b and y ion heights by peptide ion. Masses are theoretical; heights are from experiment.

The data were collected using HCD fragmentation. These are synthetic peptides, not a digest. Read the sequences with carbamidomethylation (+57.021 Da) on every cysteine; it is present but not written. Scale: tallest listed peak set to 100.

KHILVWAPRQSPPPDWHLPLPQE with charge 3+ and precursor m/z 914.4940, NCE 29
1425.716=1% = y12,
1328.663=1% = y11,
1316.759=1% = b11,
1307.190=2% = y22 2+,
1238.660=8% = y21 2+,
1231.611=2% = y10,
1185.155=6% = b20 2+,
1182.118=10% = y20 2+,
1128.613=2% = b19 2+,
1125.576=5% = y19 2+,
1080.087=16% = b18 2+,
1076.042=8% = y18 2+,
1023.545=11% = b17 2+,
1019.531=7% = y8,
983.003=3% = y17 2+,
955.015=4% = b16 2+,
947.484=7% = y16 2+,
861.976=8% = b15 2+,
848.514=4% = b7,
833.452=2% = y7,
777.477=3% = b6,
755.936=1% = b13 2+,
696.393=8% = y6,
658.883=2% = b11 2+,
591.398=10% = b5,
583.309=29% = y5,
492.329=7% = b4,
486.256=4% = y4,
379.245=16% = b3,
373.172=100% = y3,
276.119=4% = y2,
266.161=17% = b2

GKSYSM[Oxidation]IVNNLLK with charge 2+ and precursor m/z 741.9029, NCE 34
1336.693=2% = b12,
1297.682=23% = y11,
1223.609=10% = b11,
1210.650=11% = y10,
1110.525=20% = b10,
1047.587=29% = y9,
996.482=8% = b9,
960.555=11% = y8,
882.439=10% = b8,
813.519=23% = y7,
783.371=13% = b7,
713.392=6% = y12 2+,
700.435=41% = y6,
670.286=7% = b6,
612.308=8% = b11 2+,
601.367=38% = y5,
555.766=15% = b10 2+,
523.251=5% = b5,
498.745=4% = b9 2+,
487.324=15% = y4,
480.781=1% = y8 2+,
441.723=2% = b8 2+,
436.219=15% = b4,
392.189=2% = b7 2+,
373.281=11% = y3,
273.156=34% = b3,
260.197=44% = y2,
186.124=100% = b2,
147.113=54% = y1

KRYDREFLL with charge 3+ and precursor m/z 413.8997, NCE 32
995.506=3% = b7,
563.294=9% = b4,
554.799=27% = b8 2+,
498.257=100% = b7 2+,
424.722=84% = b6 2+,
360.201=16% = b5 2+,
285.203=3% = b2,
245.186=3% = y2,
132.102=48% = y1

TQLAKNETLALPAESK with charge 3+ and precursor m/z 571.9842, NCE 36
1172.616=3% = y11,
1070.584=2% = b10,
1058.573=2% = y10,
999.547=1% = b9,
929.530=3% = y9,
886.463=8% = b8,
828.483=7% = y8,
785.415=4% = b7,
715.398=23% = y7,
656.373=3% = b6,
650.859=2% = y12 2+,
644.361=17% = y6,
542.330=1% = b5,
531.277=100% = y5,
443.735=3% = b8 2+,
434.225=11% = y4,
414.235=4% = b4,
393.211=1% = b7 2+,
363.187=9% = y3,
343.198=10% = b3,
266.142=10% = y5 2+,
234.145=20% = y2,
230.114=39% = b2,
147.113=4% = y1

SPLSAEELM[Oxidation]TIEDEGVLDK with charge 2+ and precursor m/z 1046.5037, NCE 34
1794.831=6% = y16,
1707.799=5% = y15,
1636.762=6% = y14,
1618.715=4% = b15,
1507.720=21% = y13,
1378.677=20% = y12,
1265.593=29% = y11,
1118.558=61% = y10,
1017.510=39% = y9,
974.450=5% = b9,
904.426=78% = y8,
827.415=33% = b8,
775.383=56% = y7,
714.330=46% = b7,
660.356=71% = y6,
585.288=39% = b6,
531.314=73% = y5,
474.292=13% = y4,
456.245=28% = b5,
385.208=54% = b4,
375.224=84% = y3,
298.176=89% = b3,
262.140=62% = y2,
185.092=100% = b2,
147.113=32% = y1

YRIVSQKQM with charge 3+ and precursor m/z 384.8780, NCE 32
875.510=9% = b7,
747.415=8% = b6,
621.302=11% = y5,
619.356=7% = b5,
532.324=22% = b4,
502.288=10% = b8 2+,
433.256=81% = b3,
406.212=20% = y3,
320.172=100% = b2,
310.182=4% = b5 2+,
278.117=7% = y2,
150.058=15% = y1,
136.075=26% = imm(Y)

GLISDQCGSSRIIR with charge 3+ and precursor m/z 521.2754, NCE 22
696.357=51% = y12 2+,
639.815=100% = y11 2+,
596.299=16% = y10 2+,
538.785=6% = y9 2+,
474.756=2% = y8 2+,
371.229=2% = b4,
284.197=7% = b3,
171.113=7% = b2

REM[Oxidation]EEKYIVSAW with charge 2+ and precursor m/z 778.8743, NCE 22
1194.582=25% = b9,
1095.514=25% = b8,
676.829=100% = b11 2+,
641.311=25% = b10 2+,
597.795=38% = b9 2+,
205.097=12% = y1

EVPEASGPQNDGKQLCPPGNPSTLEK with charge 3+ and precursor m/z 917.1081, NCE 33
1625.832=2% = y15,
1440.715=2% = y13,
1312.657=5% = y12,
1261.103=3% = y24 2+,
1212.577=2% = y23 2+,
1199.573=14% = y11,
1148.055=3% = y22 2+,
1112.537=4% = y21 2+,
1069.021=4% = y20 2+,
1039.542=100% = y10,
942.489=31% = y9,
895.416=3% = b9,
870.933=1% = y16 2+,
845.436=10% = y8,
813.419=1% = y15 2+,
788.415=5% = y7,
767.357=2% = b8,
719.334=1% = b14 2+,
674.372=37% = y6,
613.283=1% = b6,
600.290=2% = y11 2+,
577.319=2% = y5,
520.275=31% = y10 2+,
490.287=7% = y4,
471.748=7% = y9 2+,
389.239=7% = y3,
276.155=7% = y2,
229.118=6% = b2,
147.113=7% = y1

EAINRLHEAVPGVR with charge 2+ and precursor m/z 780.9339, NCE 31
1386.749=29% = b13,
1133.606=94% = b10,
1034.538=12% = b9,
977.553=41% = y9,
963.501=59% = b8,
864.469=35% = y8,
834.458=12% = b7,
727.410=24% = y7,
716.413=100% = y13 2+,
644.344=12% = b12 2+,
624.352=12% = y11 2+,
615.833=18% = b11 2+,
598.367=71% = y6,
584.315=24% = b5,
567.307=35% = b10 2+,
527.330=12% = y5,
517.773=24% = b9 2+,
482.254=12% = b8 2+,
428.262=71% = y4,
201.087=12% = b2,
175.119=88% = y1

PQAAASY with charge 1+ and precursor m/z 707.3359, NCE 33
526.262=6% = b6,
439.230=35% = b5,
368.193=72% = b4,
297.156=100% = b3,
269.113=13% = y2,
226.119=95% = b2,
182.081=6% = y1